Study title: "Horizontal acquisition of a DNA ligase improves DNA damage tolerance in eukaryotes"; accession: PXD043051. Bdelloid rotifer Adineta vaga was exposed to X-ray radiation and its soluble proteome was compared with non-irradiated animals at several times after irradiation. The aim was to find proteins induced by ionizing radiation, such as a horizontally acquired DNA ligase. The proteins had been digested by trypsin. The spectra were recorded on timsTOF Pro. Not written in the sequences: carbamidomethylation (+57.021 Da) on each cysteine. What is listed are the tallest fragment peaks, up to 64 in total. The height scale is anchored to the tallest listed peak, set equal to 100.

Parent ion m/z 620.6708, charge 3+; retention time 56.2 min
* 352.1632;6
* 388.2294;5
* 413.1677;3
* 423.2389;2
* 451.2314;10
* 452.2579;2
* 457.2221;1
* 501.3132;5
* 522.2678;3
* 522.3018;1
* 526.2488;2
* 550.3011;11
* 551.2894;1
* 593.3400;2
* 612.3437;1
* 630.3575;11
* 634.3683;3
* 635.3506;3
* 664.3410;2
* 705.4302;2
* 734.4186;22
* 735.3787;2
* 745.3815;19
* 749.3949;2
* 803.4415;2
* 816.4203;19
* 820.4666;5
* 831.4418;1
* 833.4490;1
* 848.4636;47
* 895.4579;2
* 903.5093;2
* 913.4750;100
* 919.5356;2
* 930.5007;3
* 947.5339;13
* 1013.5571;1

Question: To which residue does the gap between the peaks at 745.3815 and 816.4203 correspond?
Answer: Here the gap is 71.0388, a match for alanine (A) with its residue mass of 71.0371.

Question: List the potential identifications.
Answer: {"VDHVVALNVPADEIVNR": "secure"}

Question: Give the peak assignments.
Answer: 913.4750 y8 | 848.4636 b8 | 734.4186 b7 | 745.3815 y6 | 816.4203 y7 | 947.5339 b9 | 630.3575 y5 | 550.3011 b5 | 451.2314 b4 | 352.1632 b3 | 388.2294 y3 | 501.3132 y4 | 820.4666 a8 | 413.1677 int PADE | 930.5007 b9-NH3 | 919.5356 a9 | 895.4579 y8-H2O | 526.2488 int PADEI | 423.2389 a4 | 612.3437 y5-H2O | 831.4418 b8-NH3 | 522.3018 a5

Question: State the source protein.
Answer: GTP:AMP phosphotransferase, mitochondrial (EDS130_LOCUS27746, A0A814ZQY1, Adineta ricciae), residues 107 to 123; the same sequence is also encoded elsewhere (other genes: 1).

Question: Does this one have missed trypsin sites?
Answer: None present.

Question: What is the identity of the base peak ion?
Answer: m/z 913.4750 is due to y8, that is, the last 8 residues (PADEIVNR), charge 1+.